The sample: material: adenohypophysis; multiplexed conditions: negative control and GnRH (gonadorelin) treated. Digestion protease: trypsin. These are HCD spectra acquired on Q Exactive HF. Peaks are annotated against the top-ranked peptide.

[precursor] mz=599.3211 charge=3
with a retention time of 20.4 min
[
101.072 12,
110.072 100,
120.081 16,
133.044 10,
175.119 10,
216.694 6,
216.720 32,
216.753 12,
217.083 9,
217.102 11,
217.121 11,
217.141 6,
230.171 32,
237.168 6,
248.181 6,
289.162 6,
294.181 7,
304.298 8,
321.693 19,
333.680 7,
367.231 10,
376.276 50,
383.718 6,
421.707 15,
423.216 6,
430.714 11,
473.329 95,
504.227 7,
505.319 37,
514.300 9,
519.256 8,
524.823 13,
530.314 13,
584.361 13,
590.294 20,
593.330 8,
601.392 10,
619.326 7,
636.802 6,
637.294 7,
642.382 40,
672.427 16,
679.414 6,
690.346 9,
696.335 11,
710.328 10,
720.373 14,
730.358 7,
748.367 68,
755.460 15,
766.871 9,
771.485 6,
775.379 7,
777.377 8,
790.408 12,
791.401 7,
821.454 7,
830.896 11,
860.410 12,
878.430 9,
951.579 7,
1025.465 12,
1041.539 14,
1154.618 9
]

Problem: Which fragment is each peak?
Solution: 376.276 -> y1, 473.329 -> y2, 237.168 -> y2^2+, 601.392 -> y3, 672.427 -> y4, 530.314 -> b3, 690.346 -> b4, 777.377 -> b5, 878.430 -> b6, 1025.465 -> b7, 584.361 -> y3-NH3, 860.410 -> b6-H2O, 101.072 -> immonium Q, 133.044 -> immonium C(cam), 230.171 -> intact tag

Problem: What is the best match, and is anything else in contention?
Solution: [TMT6plex]-SVNC[Carbamidomethyl]STM[Oxidation]VAQPK[TMT6plex]
Conf.: firm
Lower-ranked matches: none close

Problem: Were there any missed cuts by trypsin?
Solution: It has none.

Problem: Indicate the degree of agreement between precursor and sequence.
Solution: The theoretical value, m/z 599.3197, yields a relative error of +2.3 ppm.